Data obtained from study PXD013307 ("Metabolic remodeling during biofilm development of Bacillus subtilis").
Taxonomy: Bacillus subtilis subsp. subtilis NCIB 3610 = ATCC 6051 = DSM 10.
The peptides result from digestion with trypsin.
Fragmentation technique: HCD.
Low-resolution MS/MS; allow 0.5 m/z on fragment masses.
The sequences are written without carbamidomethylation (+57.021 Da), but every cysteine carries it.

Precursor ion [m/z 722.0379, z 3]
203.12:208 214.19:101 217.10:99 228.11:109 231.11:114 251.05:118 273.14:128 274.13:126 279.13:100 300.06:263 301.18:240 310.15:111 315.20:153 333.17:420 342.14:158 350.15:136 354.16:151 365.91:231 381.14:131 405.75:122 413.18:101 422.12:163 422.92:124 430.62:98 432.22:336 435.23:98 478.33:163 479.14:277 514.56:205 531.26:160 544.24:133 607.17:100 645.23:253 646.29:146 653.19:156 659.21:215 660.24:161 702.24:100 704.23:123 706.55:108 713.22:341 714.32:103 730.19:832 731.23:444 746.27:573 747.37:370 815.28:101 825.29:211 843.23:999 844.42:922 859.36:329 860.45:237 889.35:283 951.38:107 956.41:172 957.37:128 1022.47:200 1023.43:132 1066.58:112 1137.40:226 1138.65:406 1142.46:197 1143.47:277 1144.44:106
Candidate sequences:
#1 HTAAYDALIADYLTNVVGEK	secure, 99%
Modified residues: none
Elemental formula: C97H150N24O32
Cleavages seen: 15 of 19
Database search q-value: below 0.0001
From protein: Bifunctional purine biosynthesis protein PurH (purH, P12048)
Precursor neutral mass: 2163.092 Da
Assigned peaks:
mz,ion
310.15,b3
333.17,y3
381.14,b4
422.12,b8++
432.22,y4
531.26,y5
544.24,b5
645.23,y6
653.19,b12++
659.21,b6
702.24,a7
730.19,b7
731.23,b7 13C
746.27,y7
815.28,a8
825.29,b8-H2O
843.23,b8
859.36,y8
956.41,b9
957.37,b9 13C
1022.47,y9
1023.43,y9 13C
1137.40,y10
1142.46,b11